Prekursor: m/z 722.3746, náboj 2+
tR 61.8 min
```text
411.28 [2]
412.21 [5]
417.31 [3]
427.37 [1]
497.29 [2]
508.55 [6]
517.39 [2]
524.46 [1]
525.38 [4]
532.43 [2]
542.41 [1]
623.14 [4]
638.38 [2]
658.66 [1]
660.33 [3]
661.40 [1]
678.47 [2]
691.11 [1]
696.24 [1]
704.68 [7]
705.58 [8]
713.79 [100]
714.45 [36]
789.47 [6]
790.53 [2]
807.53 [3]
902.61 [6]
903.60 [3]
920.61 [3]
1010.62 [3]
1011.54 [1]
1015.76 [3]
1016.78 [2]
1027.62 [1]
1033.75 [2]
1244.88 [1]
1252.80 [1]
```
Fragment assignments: 417.31 = y3+ +LER | 660.33 = y5+ +KD | 789.47 = y6+ +E | 902.61 = y7+ +I | 1015.76 = y8+ +I | 508.55 = y8++ | 623.14 = y10++ +ND | 1027.62 = b9+ | 411.28 = b4-H2O+ | 412.21 = b4-NH3+ | 525.38 = b5-NH3+ | 638.38 = b6-NH3+ | 1010.62 = b9-NH3+ | 713.79 = precursor-H2O++ | 661.40 = y5+ iso1 | 790.53 = y6+ iso1 | 903.60 = y7+ iso1 | 1011.54 = b9-NH3+ iso1 | 1016.78 = y8+ iso1
Matches:
  QANDIIEKDLER	0.99
PTMs: none | Theoretical neutral mass: 1442.7365 Da | Error: -1.3 ppm | Intensity explained: 67% | Bonds covered: 6 of 11 | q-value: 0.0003 | Protein: Adenylosuccinate lyase (purB, Q99SX9) | Position in protein: 108-119 | Residues whose order the peaks leave open: Q1-A2, N3-D4, K8-D9, L10-R12

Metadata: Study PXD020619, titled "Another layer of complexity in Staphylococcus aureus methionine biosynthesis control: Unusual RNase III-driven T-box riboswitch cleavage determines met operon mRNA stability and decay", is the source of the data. Source organism: Staphylococcus aureus subsp. aureus str. Newman. Proteins were cut into peptides with trypsin. The spectra were recorded with CID fragmentation. Fragment tolerance: 0.5 m/z.